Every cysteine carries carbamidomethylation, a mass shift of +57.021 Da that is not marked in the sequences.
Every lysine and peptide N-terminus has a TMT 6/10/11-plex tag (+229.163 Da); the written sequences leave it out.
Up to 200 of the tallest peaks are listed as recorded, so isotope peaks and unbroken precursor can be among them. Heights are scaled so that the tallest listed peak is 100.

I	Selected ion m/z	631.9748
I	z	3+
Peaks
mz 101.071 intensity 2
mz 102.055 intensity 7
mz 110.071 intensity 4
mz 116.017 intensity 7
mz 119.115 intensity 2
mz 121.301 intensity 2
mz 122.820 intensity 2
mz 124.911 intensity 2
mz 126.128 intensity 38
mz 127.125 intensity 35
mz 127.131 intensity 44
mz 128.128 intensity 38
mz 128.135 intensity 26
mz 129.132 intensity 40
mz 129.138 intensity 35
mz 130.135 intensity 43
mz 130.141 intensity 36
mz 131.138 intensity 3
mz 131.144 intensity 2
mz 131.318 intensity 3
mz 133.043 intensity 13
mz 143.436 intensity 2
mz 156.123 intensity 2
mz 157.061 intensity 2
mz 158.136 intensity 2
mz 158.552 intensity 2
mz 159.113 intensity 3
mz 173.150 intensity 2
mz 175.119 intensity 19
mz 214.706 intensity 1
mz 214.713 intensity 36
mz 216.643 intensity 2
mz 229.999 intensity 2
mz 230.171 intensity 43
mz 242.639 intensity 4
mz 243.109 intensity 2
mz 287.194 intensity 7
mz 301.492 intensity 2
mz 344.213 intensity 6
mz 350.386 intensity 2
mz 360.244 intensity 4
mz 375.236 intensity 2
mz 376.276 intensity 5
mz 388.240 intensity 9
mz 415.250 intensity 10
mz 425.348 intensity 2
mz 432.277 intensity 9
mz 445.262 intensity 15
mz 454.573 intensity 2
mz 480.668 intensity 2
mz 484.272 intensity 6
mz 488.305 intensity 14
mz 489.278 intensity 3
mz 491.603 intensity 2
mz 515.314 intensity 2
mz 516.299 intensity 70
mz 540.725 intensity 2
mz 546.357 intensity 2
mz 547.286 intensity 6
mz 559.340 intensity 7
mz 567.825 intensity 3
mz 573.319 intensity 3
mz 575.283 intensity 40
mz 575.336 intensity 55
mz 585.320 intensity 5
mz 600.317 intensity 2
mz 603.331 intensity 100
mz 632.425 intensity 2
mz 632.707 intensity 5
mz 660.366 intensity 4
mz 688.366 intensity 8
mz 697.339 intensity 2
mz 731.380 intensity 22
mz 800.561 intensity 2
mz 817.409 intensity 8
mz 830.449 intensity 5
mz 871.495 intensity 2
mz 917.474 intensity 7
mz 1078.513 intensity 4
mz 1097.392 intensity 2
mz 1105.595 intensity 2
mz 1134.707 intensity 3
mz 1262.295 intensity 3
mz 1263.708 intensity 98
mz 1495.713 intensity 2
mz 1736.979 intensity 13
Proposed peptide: NACIECSVNQNSIR [very high, 99%]
Formula: C72[13C]4H129N24[15N]O27S2
Bond coverage: 11 of 13
Organism: Homo sapiens
Precursor neutral mass: 1892.903 Da
Order not shown by the fragments: N9-Q10, S12-I13
Peak labels: 101.07: immonium Q | 102.06: immonium E | 126.13: tag reporter | 127.13: tag reporter | 127.13: tag reporter | 128.13: tag reporter | 128.14: tag reporter | 129.13: tag reporter | 129.14: tag reporter | 130.14: tag reporter | 130.14: tag reporter | 131.14: tag reporter | 131.14: tag reporter | 133.04: immonium C(cam) | 175.12: y1 | 230.17: whole tag | 344.21: b1 | 375.24: y3 | 415.25: b2 | 489.28: y4 | 547.29: a3 | 575.28: b3 | 660.37: a4 | 688.37: b4 | 731.38: y6 | 817.41: b5 | 830.45: y7 | 917.47: y8

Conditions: Biological source: Homo sapiens. Recorded for this sample: strain: iPSC line with NKX2-1 GFP and SFTPC tdTomato reporters; material: iPSC-derived alveolar epithelial type 2 cells; genotype: doxycycline-inducible KRAS G12D in AAVS1; extract: whole proteome; tmt mix: doxycycline vs vehicle. Proteolysis: trypsin. The mass spectrometer was Q Exactive HF-X. The software merged each recognised isotope cluster into one peak at charge 1.